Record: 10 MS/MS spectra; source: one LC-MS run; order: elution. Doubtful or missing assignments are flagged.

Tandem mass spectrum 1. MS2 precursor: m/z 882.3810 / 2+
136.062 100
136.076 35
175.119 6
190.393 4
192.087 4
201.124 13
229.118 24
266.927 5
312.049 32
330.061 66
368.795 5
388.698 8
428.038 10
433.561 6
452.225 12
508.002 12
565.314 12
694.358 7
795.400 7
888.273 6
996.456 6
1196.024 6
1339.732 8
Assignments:
ion	m/z
y(1)	175.119
y(3)	452.225
y(4)	565.314
y(5)	694.358
y(6)	795.400
b(2)	229.118
a(2)	201.124
imm. Y	136.076
Peptide: VEYNDM[Oxidation]NSTELYNR
Reliability: 99%
Precursor error: +0.4 ppm
Share of listed intensity explained: 29%
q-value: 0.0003
Observed mass: 1762.747 Da

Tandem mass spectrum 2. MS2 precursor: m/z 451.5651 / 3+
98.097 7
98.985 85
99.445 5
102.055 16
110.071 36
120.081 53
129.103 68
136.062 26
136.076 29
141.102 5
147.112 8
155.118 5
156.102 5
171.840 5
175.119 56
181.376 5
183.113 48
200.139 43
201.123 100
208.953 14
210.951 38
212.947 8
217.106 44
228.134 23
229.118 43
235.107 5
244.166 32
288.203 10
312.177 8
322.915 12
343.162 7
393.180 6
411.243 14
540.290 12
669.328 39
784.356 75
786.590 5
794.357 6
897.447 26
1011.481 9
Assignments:
ion	m/z
y(1)	175.119
y(2)	312.177
y(3)	411.243
y(4)	540.290
y(5)	669.328
y(6)	784.356
y(7)	897.447
y(8)	1011.481
b(2)	229.118
a(2)	201.123
internal IN-CO	200.139
internal IN	228.134
internal DIN	343.162
imm. E	102.055
imm. H	110.071
Peptide: LDINIDEEVHR
Reliability: 99%
Precursor error: +0.2 ppm
Share of listed intensity explained: 49%
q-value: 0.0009
Observed mass: 1351.673 Da

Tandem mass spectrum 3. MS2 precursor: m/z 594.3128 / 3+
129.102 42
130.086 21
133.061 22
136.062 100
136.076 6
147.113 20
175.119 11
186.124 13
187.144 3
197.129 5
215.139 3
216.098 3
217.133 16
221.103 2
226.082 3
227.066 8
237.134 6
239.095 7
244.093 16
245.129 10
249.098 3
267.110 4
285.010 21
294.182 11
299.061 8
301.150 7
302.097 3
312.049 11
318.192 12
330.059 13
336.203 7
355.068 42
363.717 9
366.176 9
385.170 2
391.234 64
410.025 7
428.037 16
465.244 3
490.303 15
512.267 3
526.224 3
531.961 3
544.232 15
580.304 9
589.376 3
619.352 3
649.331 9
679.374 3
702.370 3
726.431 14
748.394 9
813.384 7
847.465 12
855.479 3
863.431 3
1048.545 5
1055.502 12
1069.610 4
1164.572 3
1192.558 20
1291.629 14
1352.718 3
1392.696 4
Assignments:
ion	m/z
y(1)	147.113
y(2)	294.182
y(3)	391.234
y(4)	490.303
y(5)	589.376
y(6)	726.431
y(6)^2	363.717
y(7)	855.479
y(9)	1069.610
y(11)^2	619.352
y(12)	1352.718
b(2)	244.093
b(5)	544.232
b(8)	813.384
b(10)	1055.502
b(11)	1192.558
b(12)	1291.629
y(1)-H2O	129.102
y(1)-NH3	130.086
b(2)-H2O	226.082
b(2)-NH3	227.066
b(5)-H2O	526.224
a(2)	216.098
a(11)	1164.572
internal GKD	301.150
internal HVV	336.203
internal EHV	366.176
internal DPAT	385.170
internal EHVV	465.244
internal PATLEH	649.331
Peptide: DQGKDPATLEHVVPFK
Reliability: 99%
Precursor error: +0.6 ppm
Share of listed intensity explained: 47%
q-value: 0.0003
Observed mass: 1779.917 Da

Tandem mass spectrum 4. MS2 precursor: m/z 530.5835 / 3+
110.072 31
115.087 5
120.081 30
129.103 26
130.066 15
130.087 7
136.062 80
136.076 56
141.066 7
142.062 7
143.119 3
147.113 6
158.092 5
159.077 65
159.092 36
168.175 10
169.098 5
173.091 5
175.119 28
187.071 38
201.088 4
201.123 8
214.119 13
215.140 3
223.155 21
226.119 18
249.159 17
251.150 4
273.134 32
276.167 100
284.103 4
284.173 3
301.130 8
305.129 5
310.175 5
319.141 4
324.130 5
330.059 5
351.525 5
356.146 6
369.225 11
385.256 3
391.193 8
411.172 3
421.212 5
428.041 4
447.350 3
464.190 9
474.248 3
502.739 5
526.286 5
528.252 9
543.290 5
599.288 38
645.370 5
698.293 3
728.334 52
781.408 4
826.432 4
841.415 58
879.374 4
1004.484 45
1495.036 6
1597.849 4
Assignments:
ion	m/z
y(1)	175.119
y(2)	276.167
y(3)	391.193
y(4)	528.252
y(5)	599.288
y(6)	728.334
y(7)	841.415
y(7)^2	421.212
y(8)	1004.484
y(8)^2	502.739
b(2)	187.071
y(1)-NH3	158.092
a(2)	159.077
internal EA-CO	173.091
internal EA	201.088
internal VN	214.119
internal NW-CO	273.134
internal NW	301.130
internal AHD	324.130
internal NWY	464.190
imm. H	110.072
imm. Y	136.076
imm. W	159.092
Peptide: DAVNWYIEAHDTR
Reliability: 70%
Next best: DAVNWYLEAHDTR (25%)
Observed mass: 1588.729 Da

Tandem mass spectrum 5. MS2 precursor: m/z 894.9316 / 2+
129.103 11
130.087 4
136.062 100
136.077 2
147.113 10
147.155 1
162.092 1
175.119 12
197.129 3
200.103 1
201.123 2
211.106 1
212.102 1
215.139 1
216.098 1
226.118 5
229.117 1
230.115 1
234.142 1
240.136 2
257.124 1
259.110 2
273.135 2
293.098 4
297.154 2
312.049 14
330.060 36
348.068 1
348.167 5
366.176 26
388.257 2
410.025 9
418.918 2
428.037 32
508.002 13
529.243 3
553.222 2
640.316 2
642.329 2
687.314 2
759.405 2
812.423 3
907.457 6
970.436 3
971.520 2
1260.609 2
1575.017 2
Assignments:
ion	m/z
y(1)	147.113
y(4)	388.257
y(7)	759.405
y(11)	1260.609
b(2)	229.117
b(3)	366.176
b(4)	529.243
y(1)-H2O	129.103
y(1)-NH3	130.087
b(2)-H2O	211.106
b(3)-H2O	348.167
a(2)	201.123
imm. Y	136.077
Peptide: DLHYWSLDNEQAAVK
Reliability: 90%
Precursor error: +0.4 ppm
Share of listed intensity explained: 21%
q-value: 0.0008
Observed mass: 1787.849 Da

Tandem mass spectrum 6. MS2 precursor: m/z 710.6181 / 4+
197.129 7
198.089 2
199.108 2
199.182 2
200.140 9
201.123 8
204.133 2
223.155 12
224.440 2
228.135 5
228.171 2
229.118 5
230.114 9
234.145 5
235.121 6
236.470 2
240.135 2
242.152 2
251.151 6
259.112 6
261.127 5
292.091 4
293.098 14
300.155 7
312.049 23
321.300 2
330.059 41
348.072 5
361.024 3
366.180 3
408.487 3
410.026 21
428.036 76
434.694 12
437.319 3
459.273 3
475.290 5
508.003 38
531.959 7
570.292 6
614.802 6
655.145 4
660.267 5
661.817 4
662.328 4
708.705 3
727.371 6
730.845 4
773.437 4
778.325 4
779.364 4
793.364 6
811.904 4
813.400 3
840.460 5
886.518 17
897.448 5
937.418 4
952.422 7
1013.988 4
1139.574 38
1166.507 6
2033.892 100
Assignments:
ion	m/z
y(2)	234.145
y(4)	475.290
y(6)	727.371
y(7)	840.460
y(10)	1139.574
y(10)^2	570.292
y(13)^2	730.845
y(20)-NH3^2	1013.988
b(2)-H2O	197.129
Peptide: LTKVGPISVGPSGGEFSSPSDLHDQLSK
Reliability: 60%
Observed mass: 2838.443 Da

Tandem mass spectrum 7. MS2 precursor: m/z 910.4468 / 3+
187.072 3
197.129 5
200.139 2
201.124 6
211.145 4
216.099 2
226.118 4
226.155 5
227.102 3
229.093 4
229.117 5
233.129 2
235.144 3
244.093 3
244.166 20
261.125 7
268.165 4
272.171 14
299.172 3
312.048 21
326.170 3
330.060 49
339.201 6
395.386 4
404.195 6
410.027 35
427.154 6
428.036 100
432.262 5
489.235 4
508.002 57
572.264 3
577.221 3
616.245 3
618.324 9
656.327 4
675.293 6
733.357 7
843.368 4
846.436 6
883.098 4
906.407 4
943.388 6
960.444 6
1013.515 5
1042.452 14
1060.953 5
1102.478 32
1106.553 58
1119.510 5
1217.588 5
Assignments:
ion	m/z
y(3)	432.262
y(5)	618.324
y(6)	733.357
y(7)	846.436
y(9)	1106.553
b(2)	229.093
b(8)	943.388
b(9)	1042.452
y(10)-NH3	1217.588
b(4)-H2O	427.154
internal DPI	326.170
internal PIQ	339.201
internal PYID	489.235
Peptide: NNDTVHDFVKDPIQPYIDGEWVK
Reliability: 90%
Precursor error: +1.9 ppm
Share of listed intensity explained: 23%
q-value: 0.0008
Observed mass: 2728.319 Da

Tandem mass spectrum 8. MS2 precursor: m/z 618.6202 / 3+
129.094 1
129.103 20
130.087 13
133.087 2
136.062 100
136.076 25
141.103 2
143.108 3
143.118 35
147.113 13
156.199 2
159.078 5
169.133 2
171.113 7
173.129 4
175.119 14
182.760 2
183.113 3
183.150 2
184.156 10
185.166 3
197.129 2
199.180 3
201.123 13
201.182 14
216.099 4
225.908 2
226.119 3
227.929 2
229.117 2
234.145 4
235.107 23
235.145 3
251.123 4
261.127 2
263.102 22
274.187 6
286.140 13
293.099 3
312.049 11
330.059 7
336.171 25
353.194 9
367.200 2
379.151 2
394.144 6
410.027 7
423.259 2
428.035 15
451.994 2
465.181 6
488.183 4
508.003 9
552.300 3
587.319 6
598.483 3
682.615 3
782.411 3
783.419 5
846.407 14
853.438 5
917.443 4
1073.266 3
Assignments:
ion	m/z
y(1)	147.113
y(3)	423.259
y(4)	552.300
y(6)	846.407
y(7)	917.443
b(2)	171.113
b(3)	286.140
y(1)-H2O	129.103
y(1)-NH3	130.087
y(6)-CH4SO	782.411
a(2)	143.118
internal DFM	394.144
internal DFMA	465.181
imm. Y	136.076
Peptide: AVDFMASSQAFM[Oxidation]EYLK
Reliability: 90%
Precursor error: +0.7 ppm
Share of listed intensity explained: 30%
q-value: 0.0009
Observed mass: 1852.839 Da

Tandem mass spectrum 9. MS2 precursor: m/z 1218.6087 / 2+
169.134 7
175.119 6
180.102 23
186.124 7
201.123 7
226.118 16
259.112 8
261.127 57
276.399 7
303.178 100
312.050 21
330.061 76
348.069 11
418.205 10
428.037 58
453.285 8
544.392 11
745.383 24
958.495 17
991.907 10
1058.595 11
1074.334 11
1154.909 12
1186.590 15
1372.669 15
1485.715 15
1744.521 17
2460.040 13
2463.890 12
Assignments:
ion	m/z
y(1)	175.119
y(2)	303.178
y(3)	418.205
y(6)	745.383
y(9)	958.495
y(13)	1372.669
b(2)	261.127
Peptide: LM[Oxidation]LQSAQYIADEVGGVVLDDQR
Reliability: 90%
Precursor error: +1.1 ppm
Share of listed intensity explained: 38%
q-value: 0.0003
Observed mass: 2435.203 Da

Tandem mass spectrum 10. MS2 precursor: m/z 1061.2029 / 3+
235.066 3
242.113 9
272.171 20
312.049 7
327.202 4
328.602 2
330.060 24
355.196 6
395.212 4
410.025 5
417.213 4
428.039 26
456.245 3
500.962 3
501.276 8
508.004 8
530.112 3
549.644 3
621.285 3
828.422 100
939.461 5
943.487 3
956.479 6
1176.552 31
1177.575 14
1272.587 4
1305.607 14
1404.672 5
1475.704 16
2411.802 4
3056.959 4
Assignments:
ion	m/z
y(2)	272.171
y(4)	501.276
y(7)	828.422
y(8)	956.479
y(10)	1176.552
y(11)	1305.607
y(12)	1404.672
y(13)	1475.704
y(8)-NH3	939.461
b(3)-H2O	242.113
b(4)-H2O	355.196
Peptide: TASIITVFSVSEDGSVLAVEGYQPTETQPR
Reliability: 90%
Precursor error: +1.3 ppm
Share of listed intensity explained: 63%
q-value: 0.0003
Observed mass: 3180.587 Da

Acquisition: Runs appear to be phosphoproteomic analyses (HAMMOC phosphopeptide enrichment) of Klebsiella pneumoniae and a magA-related sample. Phosphopeptide enrichment by HAMMOC; proteomics LC-MS/MS processed with MaxQuant. The proteins were cleaved with trypsin.